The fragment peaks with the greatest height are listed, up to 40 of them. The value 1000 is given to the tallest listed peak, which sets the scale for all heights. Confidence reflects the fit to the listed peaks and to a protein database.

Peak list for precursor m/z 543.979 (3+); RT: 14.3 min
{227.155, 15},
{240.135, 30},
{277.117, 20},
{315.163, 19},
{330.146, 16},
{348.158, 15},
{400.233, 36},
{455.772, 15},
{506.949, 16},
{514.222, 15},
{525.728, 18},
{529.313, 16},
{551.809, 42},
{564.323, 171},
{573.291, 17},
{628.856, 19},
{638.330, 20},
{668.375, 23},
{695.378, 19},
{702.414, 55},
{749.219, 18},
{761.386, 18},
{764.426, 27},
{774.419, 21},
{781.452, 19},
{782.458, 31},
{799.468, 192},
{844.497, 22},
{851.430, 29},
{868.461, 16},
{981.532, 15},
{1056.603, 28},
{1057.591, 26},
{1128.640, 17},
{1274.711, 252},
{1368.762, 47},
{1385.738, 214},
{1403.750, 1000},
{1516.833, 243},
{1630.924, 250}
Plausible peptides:
1. IIEFAEKPKGEQLK, probability 99%
Monoisotopic mass: 1628.9138 Da | Neutral mass: 1628.915 Da
Peaks accounted for:
* 702.41 = y6
* 799.47 = y7
* 400.23 = y7^2
* 564.32 = y10^2
* 1274.71 = y11
* 1403.75 = y12
* 1516.83 = y13
* 1056.60 = b9
* 781.45 = y7-18
* 455.77 = y8-17^2
* 628.86 = y11-18^2
* 1385.74 = y12-18
* 277.12 = internal-EF
* 315.16 = internal-KGE

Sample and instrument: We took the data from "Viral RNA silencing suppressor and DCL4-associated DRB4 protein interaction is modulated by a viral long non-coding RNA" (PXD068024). Derived from Nicotiana benthamiana. Conditions of this sample: material: leaf; treatment: TurboID-EYFP-p14 (bait); extract: streptavidin enrichment of biotinylated proteins; dose: 200 µM biotin; time: 40 h post-infiltration plus 6 h biotin; method: timsTOF Pro 2, DDA. The proteins were cleaved with trypsin.